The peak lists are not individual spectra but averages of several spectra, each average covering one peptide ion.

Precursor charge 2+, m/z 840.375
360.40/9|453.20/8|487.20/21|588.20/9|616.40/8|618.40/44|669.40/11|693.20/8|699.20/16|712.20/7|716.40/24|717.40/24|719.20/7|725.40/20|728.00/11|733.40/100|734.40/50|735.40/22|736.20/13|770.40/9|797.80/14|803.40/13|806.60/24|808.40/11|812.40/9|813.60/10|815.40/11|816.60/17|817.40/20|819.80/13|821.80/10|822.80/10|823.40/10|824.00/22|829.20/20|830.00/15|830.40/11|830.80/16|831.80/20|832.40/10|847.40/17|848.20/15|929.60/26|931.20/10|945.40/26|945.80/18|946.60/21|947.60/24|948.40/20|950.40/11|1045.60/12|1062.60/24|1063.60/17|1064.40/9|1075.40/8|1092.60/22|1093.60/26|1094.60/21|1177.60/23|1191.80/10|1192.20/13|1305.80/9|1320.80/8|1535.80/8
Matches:
1. TEEEVM[Oxidation]VLDDQNNK [95%]
2. TEEEVM[Oxidation]LVDDQNNK [5%]
These differ by one swap of neighbours.
Modifications: oxidation on M6; Molecular formula: C67H110N18O30S; Matched intensity: 40%; Residues the ladder does not order: T1-E2, V7-L8, N12-K14
Marked peaks (best match): y5+ at 618.40; y6+ at 733.40; y9+ at 1092.60; y10+ at 1191.80; y11+ at 1320.80; y12++ at 725.40; b6+ at 735.40; b8+ at 947.60; b9+ at 1062.60; b10+ at 1177.60; b11+ at 1305.80; b6-H2O+ at 717.40; b8-H2O+ at 929.60; y6-NH3+ or y12-H2O++ at 716.40; y6+ isotope at 734.40; b9+ isotope at 1063.60

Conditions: Sample source (organism): Danio rerio. Fragmentation | CID. Fragment masses are of low resolution, good to about 0.5 m/z.